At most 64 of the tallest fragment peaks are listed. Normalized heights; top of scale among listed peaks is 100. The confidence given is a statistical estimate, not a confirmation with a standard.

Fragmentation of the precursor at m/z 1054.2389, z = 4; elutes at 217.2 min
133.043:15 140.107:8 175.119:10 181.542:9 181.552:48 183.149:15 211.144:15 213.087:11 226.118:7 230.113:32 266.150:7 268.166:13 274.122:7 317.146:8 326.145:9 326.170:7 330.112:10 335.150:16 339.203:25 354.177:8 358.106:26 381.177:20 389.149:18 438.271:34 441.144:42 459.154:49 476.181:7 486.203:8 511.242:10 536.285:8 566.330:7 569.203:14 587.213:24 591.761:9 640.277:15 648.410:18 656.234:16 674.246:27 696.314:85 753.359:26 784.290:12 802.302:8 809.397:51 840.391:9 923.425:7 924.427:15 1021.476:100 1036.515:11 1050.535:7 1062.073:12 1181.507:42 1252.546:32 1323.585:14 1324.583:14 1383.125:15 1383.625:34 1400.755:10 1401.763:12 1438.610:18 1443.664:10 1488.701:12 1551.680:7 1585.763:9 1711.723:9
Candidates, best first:
  C[Pyro-carbamidomethyl]DVTQSQPLGAVPLPPADC[Carbamidomethyl]VLSTLC[Carbamidomethyl]LDAAC[Carbamidomethyl]PDLPTYC[Carbamidomethyl]R | weak, 40%
What each peak is: Imm-C(cam) = 133.043; y1 = 175.119; internal-PL-28 = 183.149; internal-PL = 211.144; internal-PD = 213.087; internal-QP = 226.118; internal-TQ = 230.113; internal-PPA = 266.150; internal-PLG = 268.166; internal-LC[Carbamidomethyl] = 274.122; internal-TQS = 317.146; internal-PDL = 326.170; a3 = 330.112; y2 = 335.150; internal-QPL = 339.203; b3 = 358.106; internal-PPAD = 381.177; internal-C[Carbamidomethyl]LD = 389.149; internal-PLGAV = 438.271; b4-18 = 441.144; b4 = 459.154; internal-C[Carbamidomethyl]PDL = 486.203; y8^2 = 511.242; b5-18 = 569.203; b5 = 587.213; internal-PPADC[Carbamidomethyl]V = 640.277; b6-18 = 656.234; b6 = 674.246; y5 = 696.314; b7-18 = 784.290; b7 = 802.302; y6 = 809.397; y7 = 924.427; y8 = 1021.476; y9 = 1181.507; y10 = 1252.546; y11 = 1323.585; y11 isotope = 1324.583; y24^2 = 1383.125; y24^2 isotope = 1383.625; y12 = 1438.610; y13 = 1551.680; y14 = 1711.723

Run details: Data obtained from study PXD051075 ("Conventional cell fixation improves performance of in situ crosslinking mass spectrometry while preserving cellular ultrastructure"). Species listed for the study: Escherichia coli and Homo sapiens. Conditions of this sample: strain: A549; material: cells; treatment: no fixation; dose: 1 mM labeling reagent; time: 30 min labeling; medium: Ham's F-12K with 10% FBS. Enzyme: trypsin. Fragmentation: HCD; instrument: Orbitrap Eclipse.